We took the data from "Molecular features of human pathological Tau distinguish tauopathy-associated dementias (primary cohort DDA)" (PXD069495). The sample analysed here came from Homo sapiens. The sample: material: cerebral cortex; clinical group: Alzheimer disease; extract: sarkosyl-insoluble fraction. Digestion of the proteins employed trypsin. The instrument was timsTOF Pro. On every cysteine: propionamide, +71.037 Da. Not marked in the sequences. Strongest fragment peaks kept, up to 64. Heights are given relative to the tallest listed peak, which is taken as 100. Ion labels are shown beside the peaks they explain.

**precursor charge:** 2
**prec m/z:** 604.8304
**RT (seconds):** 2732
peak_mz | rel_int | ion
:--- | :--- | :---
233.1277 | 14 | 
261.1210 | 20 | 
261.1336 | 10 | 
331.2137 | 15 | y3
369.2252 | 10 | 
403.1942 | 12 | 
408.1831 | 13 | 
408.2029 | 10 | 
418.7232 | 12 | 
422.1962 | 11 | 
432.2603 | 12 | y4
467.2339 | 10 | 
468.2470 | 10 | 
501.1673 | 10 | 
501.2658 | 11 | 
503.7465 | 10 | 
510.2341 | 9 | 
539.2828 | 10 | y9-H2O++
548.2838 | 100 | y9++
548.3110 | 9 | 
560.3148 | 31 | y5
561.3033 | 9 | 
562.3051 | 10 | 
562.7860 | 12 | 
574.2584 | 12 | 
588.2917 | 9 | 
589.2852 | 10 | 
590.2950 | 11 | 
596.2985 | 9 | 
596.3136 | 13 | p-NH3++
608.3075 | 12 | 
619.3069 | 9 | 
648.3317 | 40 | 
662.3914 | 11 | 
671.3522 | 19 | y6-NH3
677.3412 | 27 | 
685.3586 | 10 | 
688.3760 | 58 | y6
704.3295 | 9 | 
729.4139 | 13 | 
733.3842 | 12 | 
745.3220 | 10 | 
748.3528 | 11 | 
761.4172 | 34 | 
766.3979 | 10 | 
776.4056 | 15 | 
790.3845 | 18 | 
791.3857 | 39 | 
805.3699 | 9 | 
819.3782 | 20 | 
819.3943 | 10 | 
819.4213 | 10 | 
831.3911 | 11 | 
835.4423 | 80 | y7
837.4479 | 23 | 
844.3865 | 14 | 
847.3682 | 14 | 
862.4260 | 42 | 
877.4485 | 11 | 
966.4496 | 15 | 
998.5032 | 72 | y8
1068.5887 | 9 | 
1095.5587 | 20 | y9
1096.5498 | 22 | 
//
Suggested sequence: IPYFQQTGVR
Match confidence: 0.99
Precursor error: +9.3 ppm
Bond coverage: 7 of 9
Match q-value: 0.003
Protein match: Phosphoglucomutase-1 (PGM1, P36871)
Position in protein: 320-329
Precursor neutral mass: 1207.646 Da
Cleavage: one end was not made by the enzyme